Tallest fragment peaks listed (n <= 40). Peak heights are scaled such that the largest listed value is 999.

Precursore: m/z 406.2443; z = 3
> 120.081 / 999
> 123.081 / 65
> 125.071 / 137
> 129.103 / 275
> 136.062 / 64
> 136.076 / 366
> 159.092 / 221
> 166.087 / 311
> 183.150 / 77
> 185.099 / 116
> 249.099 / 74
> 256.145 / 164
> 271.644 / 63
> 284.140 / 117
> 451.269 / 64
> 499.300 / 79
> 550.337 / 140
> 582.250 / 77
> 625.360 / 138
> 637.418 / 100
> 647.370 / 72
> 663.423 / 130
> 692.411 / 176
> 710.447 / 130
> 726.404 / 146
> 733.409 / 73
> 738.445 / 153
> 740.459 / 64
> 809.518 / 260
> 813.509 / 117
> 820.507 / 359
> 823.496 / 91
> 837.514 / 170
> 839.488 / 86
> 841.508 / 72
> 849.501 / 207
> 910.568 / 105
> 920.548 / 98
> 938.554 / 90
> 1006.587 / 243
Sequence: PWKGRIVTFL
How sure: 45%
Close rivals: LPWKGRIVTF (prob. 35%); none of these (prob. 20%)
The evidence is split between these peptides.
Measured neutral mass: 1215.711 Da
Peak labels for the first candidate: b2 284.140; b5 625.360; b6 738.445; b7 837.514; b8 938.554; b8-H2O 920.548; a2 256.145; a6 710.447; a7 809.518; a8 910.568; imm F 120.081; imm W 159.092

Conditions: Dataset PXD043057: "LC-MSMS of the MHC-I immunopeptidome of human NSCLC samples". Sample source (organism): Homo sapiens. Frozen tumor tissue homogenized in CHAPS lysis buffer; MHC I complexes immunoprecipitated with W6/32 antibody beads, acid-eluted, peptides desalted on C18 stage tips; label-free nanoLC-MS/MS (C18, positive mode) on Q Exactive HF or Orbitrap Exploris 480. Sample details: material: lung tumor tissue; clinical group: non-small cell lung carcinoma; extract: MHC class I immunoprecipitation (W6/32), eluted peptides. Sample preparation did not include digestion with a protease.